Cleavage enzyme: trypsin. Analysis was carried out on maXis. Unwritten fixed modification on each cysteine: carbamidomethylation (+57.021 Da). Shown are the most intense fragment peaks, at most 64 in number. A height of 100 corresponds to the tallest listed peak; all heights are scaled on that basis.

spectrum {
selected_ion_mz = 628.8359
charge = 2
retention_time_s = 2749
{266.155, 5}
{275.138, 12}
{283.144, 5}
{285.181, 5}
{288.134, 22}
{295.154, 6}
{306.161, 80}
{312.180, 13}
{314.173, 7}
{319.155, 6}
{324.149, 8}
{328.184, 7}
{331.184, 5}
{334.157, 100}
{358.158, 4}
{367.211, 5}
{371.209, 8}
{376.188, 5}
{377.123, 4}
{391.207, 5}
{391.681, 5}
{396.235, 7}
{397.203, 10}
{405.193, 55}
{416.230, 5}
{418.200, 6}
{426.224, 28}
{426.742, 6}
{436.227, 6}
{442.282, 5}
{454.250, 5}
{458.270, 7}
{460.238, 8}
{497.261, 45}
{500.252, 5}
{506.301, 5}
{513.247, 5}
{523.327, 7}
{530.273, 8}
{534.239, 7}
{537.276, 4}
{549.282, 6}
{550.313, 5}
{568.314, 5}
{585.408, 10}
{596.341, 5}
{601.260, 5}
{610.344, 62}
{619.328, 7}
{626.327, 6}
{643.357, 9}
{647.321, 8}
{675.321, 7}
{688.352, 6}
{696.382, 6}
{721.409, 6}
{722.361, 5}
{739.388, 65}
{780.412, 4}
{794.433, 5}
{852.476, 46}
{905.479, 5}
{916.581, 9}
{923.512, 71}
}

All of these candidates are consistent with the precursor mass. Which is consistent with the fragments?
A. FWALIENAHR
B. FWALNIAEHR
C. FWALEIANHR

FWALEIANHR, candidate C. Matched b and y ions stand at 8 for A, 7 for B and 11 for C.

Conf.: confident
Peak assignments: y2 312.180, y3 426.224, y4 497.261, y5 610.344, y6 739.388, y7 852.476, y7^2 426.742, y8 923.512, b2 334.157, b3 405.193, b5 647.321, y2-NH3 295.154, y6-NH3 722.361, a2 306.161, a5 619.328, int ALE 314.173, int WAL 371.209, int WALE 500.252